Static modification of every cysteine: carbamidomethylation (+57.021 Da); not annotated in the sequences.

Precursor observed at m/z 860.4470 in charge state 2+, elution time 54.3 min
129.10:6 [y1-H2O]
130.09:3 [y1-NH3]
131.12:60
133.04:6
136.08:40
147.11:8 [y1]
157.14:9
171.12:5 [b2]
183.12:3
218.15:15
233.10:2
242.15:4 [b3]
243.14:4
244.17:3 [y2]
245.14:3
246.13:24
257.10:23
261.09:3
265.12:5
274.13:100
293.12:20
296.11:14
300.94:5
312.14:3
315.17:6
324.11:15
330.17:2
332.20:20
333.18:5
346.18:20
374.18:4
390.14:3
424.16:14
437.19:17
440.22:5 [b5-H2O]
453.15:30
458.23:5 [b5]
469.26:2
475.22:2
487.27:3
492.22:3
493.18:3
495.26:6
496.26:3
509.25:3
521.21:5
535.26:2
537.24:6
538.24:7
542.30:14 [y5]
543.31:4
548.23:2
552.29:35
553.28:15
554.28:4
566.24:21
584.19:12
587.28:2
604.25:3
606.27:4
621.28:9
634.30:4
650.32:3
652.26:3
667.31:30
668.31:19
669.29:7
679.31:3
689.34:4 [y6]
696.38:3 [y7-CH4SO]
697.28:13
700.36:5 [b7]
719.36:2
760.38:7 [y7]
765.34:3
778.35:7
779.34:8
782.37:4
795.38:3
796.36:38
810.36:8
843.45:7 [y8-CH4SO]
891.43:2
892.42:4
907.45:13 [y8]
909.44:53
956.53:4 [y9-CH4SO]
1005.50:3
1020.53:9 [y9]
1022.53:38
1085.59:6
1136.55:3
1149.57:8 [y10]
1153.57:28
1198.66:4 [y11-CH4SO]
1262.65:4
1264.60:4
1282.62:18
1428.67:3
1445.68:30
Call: LGASELEIFAM[Oxidation]PNSPK
Confidence: 90%
Modifications: oxidation on M11 | Mass error: +14.3 ppm | Intensity explained: 11% | Backbone bonds with an ion: 11 of 15 | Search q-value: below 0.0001 | Species: Carnobacterium divergens | Precursor neutral mass: 1718.879 Da | Order not fixed by the main ion series: L1-G2, S4-E5, P12-S14
Probably mixed in: LCYEMLLENGYNAK, charge 2, m/z 859.41; its peaks: y2 218.15, b2 274.13, y3 332.20, b3 437.19, y4 495.26, y5 552.29, b4 566.24, b5 697.28, y7 795.38, b6 810.36

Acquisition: The sample: material: bacterial cells; medium: meat simulation medium; time: exponential growth phase. Digestion enzyme: trypsin. How were the spectra acquired? On Q Exactive HF-X, using HCD.